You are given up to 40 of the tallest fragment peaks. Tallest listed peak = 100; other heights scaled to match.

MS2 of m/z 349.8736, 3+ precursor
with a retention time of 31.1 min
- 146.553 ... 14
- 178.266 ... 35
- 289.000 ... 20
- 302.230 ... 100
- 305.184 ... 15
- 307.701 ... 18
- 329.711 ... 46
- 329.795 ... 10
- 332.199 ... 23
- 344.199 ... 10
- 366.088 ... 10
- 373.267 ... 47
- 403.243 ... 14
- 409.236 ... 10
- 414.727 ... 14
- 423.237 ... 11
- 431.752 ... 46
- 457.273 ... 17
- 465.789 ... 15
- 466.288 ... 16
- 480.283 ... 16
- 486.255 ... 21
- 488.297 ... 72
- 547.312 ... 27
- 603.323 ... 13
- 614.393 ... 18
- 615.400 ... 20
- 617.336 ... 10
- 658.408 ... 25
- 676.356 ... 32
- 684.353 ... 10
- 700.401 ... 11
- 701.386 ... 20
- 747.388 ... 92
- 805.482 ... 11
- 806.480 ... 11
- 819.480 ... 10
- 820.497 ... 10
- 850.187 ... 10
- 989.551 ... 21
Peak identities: c2+ 302.230 | z7+ 747.388 | c8++ 488.297 | c3+ 373.267 | c5++ 329.711 | c7++ 431.752 | z6+ 676.356 | z5+ 547.312 | c5+ 658.408 | b7-NH3++ 414.727 | c6++ 403.243 | b7++ 423.237 | c6+ 805.482 | c6+ iso1 806.480 | p-NH3+++ 344.199
Candidate peptides: {"KRAERFGIA": "99%"}
Error: +0.4 ppm | Cleavages seen: 7 of 8 | Species: Homo sapiens

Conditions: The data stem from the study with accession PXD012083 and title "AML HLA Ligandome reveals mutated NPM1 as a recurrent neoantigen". The sample under study is from Homo sapiens. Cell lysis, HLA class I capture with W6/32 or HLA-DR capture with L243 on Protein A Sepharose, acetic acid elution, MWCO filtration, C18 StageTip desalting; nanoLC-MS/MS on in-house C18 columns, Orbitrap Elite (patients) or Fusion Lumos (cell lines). The sample: clinical group: acute myeloid leukemia; extract: HLA-bound peptides (immunoprecipitation). No protease digestion was performed before the peptides were measured. Method used for fragmentation: EThcD.